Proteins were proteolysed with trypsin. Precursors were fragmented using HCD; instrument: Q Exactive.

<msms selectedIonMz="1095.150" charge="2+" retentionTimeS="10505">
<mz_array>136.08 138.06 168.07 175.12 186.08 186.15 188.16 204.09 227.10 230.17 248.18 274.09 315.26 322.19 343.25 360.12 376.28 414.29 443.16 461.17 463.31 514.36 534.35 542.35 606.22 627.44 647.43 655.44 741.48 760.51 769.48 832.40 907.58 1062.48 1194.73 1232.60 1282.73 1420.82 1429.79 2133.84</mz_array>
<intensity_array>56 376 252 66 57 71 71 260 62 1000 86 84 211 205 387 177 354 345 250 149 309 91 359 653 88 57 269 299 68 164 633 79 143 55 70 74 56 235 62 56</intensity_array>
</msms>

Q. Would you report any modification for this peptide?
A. Reportable modification: yes; a TMT 6/10/11-plex tag on the N-terminus and a TMT 6/10/11-plex tag on K16.

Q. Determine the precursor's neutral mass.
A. The neutral mass is 2188.285 Da, from (m/z − 1.00728) × 2.

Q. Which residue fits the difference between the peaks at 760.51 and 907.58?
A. gap=147.07; residue=phenylalanine (F); residue mass=147.07

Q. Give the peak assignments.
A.
mz,ion
376.28,y1
463.31,y2
534.35,y3
647.43,y4
760.51,y5
907.58,y6
1194.73,y9
1420.82,y11
343.25,b1
414.29,b2
542.35,b3
655.44,b4
769.48,b5
1282.73,b10
1429.79,b11
315.26,a1
514.36,a3
627.44,a4
741.48,a5
227.10,int PE
230.17,tag ion

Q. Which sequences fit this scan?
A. [+229.1629]-LAQLNPESSLFIIASK[+229.1629] - 0.99

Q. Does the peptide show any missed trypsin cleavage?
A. The peptide contains none.

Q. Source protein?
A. Glucose-6-phosphate isomerase (GPI, P06744), residues 196 to 211.

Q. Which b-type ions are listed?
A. b1, b2, b3, b4, b5, b10 and b11.